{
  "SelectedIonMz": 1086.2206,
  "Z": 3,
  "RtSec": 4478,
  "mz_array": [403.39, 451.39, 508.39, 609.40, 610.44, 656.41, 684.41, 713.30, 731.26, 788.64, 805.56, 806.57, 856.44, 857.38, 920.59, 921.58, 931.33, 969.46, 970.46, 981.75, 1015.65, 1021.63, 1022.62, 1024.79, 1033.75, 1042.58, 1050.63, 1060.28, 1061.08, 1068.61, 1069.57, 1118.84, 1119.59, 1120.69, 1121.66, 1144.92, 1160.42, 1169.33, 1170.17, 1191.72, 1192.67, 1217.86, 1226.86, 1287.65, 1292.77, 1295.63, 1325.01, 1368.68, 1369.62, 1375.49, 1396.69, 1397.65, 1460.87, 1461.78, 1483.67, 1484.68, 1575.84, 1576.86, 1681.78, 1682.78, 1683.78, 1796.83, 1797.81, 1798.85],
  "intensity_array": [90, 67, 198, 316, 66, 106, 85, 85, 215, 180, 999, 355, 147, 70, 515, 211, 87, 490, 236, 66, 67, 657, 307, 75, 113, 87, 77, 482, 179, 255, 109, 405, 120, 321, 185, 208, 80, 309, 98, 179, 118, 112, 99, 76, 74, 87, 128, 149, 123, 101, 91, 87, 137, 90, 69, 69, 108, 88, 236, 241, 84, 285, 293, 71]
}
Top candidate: (+304.21)-SEYGDIDPNTGDIDPATAVTDPVTGK(+304.21)
Confidence in the match: 99%
Elemental formula: C128[13C]14H224N30[15N]4O52; Theoretical neutral mass: 3255.6280 Da; Precursor mass error: +3.7 ppm; Backbone bonds with an ion: 16 of 25; Precursor neutral mass: 3255.640 Da
Fragment assignments:
mz,ion
403.39,y5++
451.39,y1+
508.39,y2+
609.40,y3+
610.44,y3+ isotope
656.41,a3+
684.41,b3+
788.64,y13++
805.56,y5+
806.57,y5+ isotope
856.44,b5+
857.38,b5+ isotope
920.59,y6+
921.58,y6+ isotope
931.33,y16++
969.46,b6+
970.46,b6+ isotope
981.75,y17++
1021.63,y7+
1022.62,y7+ isotope
1024.79,b17-H2O++
1033.75,b17++
1060.28,b18-H2O++
1118.84,b19++
1120.69,y8+
1121.66,y8+ isotope
1144.92,y20++
1169.33,b20++
1191.72,y9+
1192.67,y9+ isotope
1217.86,b21-H2O++
1226.86,b21++
1292.77,y10+
1295.63,b9+
1325.01,b23++
1368.68,y24++ or a10+
1375.49,b24++
1396.69,b10+
1397.65,b10+ isotope
1460.87,y12+
1461.78,y12+ isotope
1575.84,y13+
1576.86,y13+ isotope
1681.78,b13+
1682.78,b13+ isotope
1796.83,b14+
1797.81,b14+ isotope

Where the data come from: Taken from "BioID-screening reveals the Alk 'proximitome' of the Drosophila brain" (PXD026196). The sample was sourced from Drosophila melanogaster. The sample: material: larval brain; extract: streptavidin pull-down of biotinylated proteins. The enzyme used for digestion was trypsin. Instrument: Orbitrap Fusion Lumos; fragmentation: CID. The fragment scans are low resolution (about ±0.5 m/z).